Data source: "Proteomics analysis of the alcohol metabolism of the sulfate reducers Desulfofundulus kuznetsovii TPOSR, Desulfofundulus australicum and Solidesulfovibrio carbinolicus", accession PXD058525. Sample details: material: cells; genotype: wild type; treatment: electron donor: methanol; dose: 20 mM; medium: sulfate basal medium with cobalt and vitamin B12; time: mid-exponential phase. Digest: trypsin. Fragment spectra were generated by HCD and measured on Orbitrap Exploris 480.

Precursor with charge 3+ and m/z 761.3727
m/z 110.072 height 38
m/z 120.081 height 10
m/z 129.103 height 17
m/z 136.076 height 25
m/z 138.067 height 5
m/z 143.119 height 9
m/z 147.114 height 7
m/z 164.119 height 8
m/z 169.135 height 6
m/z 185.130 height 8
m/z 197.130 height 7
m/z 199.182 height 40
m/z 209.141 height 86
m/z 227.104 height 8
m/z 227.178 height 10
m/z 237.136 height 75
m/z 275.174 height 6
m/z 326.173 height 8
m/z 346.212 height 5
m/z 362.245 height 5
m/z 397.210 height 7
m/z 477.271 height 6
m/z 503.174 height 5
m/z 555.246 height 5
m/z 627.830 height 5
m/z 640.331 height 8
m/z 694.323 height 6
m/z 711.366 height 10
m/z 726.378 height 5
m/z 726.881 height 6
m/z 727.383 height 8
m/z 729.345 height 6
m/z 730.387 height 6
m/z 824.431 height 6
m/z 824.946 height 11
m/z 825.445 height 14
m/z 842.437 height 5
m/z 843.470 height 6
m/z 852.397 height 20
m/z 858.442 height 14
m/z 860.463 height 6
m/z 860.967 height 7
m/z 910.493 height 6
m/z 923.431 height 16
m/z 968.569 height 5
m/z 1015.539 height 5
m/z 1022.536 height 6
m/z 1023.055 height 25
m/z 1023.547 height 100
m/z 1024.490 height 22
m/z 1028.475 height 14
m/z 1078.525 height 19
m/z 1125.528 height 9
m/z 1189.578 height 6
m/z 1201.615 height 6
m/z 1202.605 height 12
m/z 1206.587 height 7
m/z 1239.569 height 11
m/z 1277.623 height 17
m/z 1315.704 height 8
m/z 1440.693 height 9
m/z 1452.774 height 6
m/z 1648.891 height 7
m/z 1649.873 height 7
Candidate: IIGDNTDLYAQGYFAYDSKK
Match confidence: 99%
PTMs: none
Molecular formula: C104H152N24O34
Theoretical neutral mass: 2281.0903 Da
Intensity explained: 27%
Backbone bonds with an ion: 12 of 19
Protein match: Pyruvate:ferredoxin oxidoreductase (nifJ, A0A4P6HK05)
Precursor neutral mass: 2281.096 Da
Order not shown by the fragments: G3-D7, G12-Y13, S18-K19
Fragment assignments:
immonium F 120.081
y1-H2O 129.103
immonium Y 136.076
y1 147.114
a2 199.182
b2 227.178
y3 362.245
y4 477.271
y5 640.331
y6 711.366
b7 729.345
b8-H2O 824.431
b8 842.437
y7 858.442
y18++ 1028.475
y9 1078.525
y10 1206.587
y11 1277.623
y12 1440.693